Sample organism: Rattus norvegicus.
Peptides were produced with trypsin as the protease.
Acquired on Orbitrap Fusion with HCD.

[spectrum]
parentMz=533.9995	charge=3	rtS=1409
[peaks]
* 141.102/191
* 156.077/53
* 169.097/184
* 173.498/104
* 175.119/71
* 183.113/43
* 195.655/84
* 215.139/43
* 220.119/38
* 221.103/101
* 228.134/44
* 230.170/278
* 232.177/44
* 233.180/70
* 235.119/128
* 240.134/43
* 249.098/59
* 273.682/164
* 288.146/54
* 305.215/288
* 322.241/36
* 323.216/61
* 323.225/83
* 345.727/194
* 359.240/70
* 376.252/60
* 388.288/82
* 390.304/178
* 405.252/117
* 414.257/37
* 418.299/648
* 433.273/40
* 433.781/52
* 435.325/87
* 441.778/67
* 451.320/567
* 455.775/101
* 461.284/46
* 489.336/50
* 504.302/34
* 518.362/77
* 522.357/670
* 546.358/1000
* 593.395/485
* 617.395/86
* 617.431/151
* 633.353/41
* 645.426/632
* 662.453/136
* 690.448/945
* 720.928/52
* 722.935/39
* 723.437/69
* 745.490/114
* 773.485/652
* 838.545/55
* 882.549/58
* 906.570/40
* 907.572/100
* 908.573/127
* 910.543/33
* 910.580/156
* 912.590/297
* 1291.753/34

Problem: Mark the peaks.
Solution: [(451.320, "y1 +K(tmtpro)"), (522.357, "y2 +A"), (593.395, "y3 +A"), (690.448, "y4 +P"), (345.727, "y4^2+"), (414.257, "y5^2+ +H"), (418.299, "b1 +(tmtpro)-I"), (546.358, "b2 +Q"), (645.426, "b3 +V"), (773.485, "b4 +Q"), (910.543, "b5 +H"), (455.775, "b5^2+"), (504.302, "b6^2+ +P"), (390.304, "a1"), (518.362, "a2"), (617.431, "a3"), (745.490, "a4"), (882.549, "a5"), (141.102, "int. PA-CO"), (169.097, "int. PA"), (228.134, "int. QV"), (235.119, "int. HP"), (240.134, "int. PAA"), (305.215, "whole tag")]

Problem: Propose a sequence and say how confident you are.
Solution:
1. (tmtpro)-IQVQHPAAK(tmtpro) [very high]

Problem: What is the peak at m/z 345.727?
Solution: m/z 345.727 is y4^2+: the last 4 residues (PAAK), charge 2+.

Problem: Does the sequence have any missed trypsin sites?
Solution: It has none.